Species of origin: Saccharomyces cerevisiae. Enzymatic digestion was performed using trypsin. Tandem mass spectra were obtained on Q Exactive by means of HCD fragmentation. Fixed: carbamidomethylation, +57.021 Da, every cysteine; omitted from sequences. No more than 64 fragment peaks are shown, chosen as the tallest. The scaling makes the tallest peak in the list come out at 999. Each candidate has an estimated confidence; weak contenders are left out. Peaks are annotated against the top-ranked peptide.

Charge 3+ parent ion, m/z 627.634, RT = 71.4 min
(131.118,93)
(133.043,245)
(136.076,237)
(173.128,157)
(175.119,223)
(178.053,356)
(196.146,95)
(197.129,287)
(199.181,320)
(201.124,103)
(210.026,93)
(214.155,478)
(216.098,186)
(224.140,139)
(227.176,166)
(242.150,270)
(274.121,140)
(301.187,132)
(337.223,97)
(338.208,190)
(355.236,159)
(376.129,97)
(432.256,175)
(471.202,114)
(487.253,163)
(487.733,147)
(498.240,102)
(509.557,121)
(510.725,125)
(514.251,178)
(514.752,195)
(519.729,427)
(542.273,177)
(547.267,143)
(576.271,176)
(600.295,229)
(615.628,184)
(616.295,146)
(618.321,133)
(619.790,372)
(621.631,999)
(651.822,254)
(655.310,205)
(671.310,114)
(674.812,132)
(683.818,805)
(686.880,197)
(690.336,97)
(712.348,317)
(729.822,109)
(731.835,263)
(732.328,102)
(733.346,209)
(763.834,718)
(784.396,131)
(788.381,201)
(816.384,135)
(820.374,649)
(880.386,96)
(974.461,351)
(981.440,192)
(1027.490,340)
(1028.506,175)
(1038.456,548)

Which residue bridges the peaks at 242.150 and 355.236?
Gap 113.086: leucine or isoleucine (L/I), residue mass 113.084.

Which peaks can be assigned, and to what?
m/z 175.119: y1 +R
m/z 432.256: y3 +KE
m/z 618.321: y5 +AD
m/z 733.346: y6 +D
m/z 880.386: y7 +M[Oxidation]
m/z 981.440: y8 +T
m/z 1038.456: y9 +G
m/z 519.729: y9++
m/z 576.271: y10++ +I
m/z 619.790: y11++ +S
m/z 655.310: y12++ +A
m/z 683.818: y13++ +G
m/z 763.834: y14++ +C
m/z 509.557: y14+++
m/z 820.374: y15++ +L
m/z 242.150: b2 +QL
m/z 355.236: b3 +L
m/z 816.384: y7-CH4SO
m/z 974.461: y9-CH4SO
m/z 487.733: y9-CH4SO++
m/z 510.725: y9-H2O++
m/z 651.822: y13-CH4SO++
m/z 674.812: y13-H2O++
m/z 731.835: y14-CH4SO++
m/z 788.381: y15-CH4SO++
m/z 224.140: b2-H2O
m/z 337.223: b3-H2O
m/z 338.208: b3-NH3
m/z 498.240: b4-NH3
m/z 712.348: b7-H2O
m/z 214.155: a2
m/z 621.631: prec-H2O+++
m/z 173.128: int(SI-CO)
m/z 199.181: int(LL-CO)
m/z 201.124: int(SI)
m/z 216.098: int(GAS)
m/z 227.176: int(LL)
m/z 274.121: int(LC)
m/z 376.129: int(CGAS)
m/z 133.043: Imm-C(cam)

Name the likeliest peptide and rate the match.
1. QLLCGASIGTM[Oxidation]DADKER (near certain)